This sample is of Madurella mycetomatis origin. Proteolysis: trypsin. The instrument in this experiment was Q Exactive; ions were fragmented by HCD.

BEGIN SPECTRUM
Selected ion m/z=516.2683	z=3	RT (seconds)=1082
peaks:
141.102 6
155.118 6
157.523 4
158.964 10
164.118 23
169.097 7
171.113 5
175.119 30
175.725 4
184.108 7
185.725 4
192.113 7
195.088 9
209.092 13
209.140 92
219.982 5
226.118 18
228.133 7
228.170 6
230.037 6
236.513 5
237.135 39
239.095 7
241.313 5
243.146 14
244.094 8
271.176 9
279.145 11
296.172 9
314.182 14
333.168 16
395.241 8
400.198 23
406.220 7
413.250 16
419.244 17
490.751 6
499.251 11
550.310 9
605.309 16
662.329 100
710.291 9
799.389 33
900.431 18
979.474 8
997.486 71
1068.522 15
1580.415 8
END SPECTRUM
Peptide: HVNKAPTHGGEMLR (99%)
Modifications: none
Elemental formula: C65H107N23O19S
Monoisotopic mass: 1545.7834 Da
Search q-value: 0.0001
Neutral mass: 1545.783 Da
Annotation: {"int(AP-CO)": 141.102, "int(AP)": 169.097, "y1+": 175.119, "int(HG)": 195.088, "a2+": 209.140, "b2+": 237.135, "int(NK)": 243.146, "int(GGE)": 244.094, "y2-NH3+": 271.176, "int(NKA)": 314.182, "b3-H2O+": 333.168, "y7++": 400.198, "int(VNKA)": 413.250, "y3+": 419.244, "y9++": 499.251, "b5+": 550.310, "y5+": 605.309, "y6+": 662.329, "y7+": 799.389, "y8+": 900.431, "y9-H2O+": 979.474, "y9+": 997.486, "y10+": 1068.522}